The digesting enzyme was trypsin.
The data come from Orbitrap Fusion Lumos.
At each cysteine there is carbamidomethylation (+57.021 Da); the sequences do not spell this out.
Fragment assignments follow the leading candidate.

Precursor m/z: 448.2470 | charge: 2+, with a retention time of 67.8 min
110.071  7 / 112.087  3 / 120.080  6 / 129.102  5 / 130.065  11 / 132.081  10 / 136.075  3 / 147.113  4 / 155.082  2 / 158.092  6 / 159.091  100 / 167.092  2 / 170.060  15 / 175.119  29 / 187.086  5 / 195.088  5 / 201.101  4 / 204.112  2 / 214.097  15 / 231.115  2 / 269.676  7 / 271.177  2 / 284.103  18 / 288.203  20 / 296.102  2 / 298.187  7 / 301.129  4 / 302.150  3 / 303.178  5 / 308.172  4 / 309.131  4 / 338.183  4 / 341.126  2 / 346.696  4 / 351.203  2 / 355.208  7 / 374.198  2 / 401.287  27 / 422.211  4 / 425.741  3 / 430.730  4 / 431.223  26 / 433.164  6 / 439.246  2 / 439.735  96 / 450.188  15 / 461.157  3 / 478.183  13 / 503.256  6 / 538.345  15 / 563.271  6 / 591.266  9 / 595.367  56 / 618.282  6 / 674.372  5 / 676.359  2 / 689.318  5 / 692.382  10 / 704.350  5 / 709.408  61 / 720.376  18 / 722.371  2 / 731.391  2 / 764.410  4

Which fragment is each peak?
y1 +R (175.119); y2 +I (288.203); b3 +LHG (308.172); b4 +N (422.211); y1-NH3 (158.092); y2-NH3 (271.177); b5-NH3 (591.266); b6-NH3 (704.350); prec-H2O++ (439.246); prec-NH3++ (439.735); int(HGN) (309.131); H immonium (110.071); R-NH3 immonium (112.087); W immonium (159.091)

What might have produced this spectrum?
LHGNWIR
Confidence in the match: 0.85
Competing matches: none

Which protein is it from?
GPI ethanolamine phosphate transferase 2, catalytic subunit (PIGG, Q5H8A4), residues 384 to 390.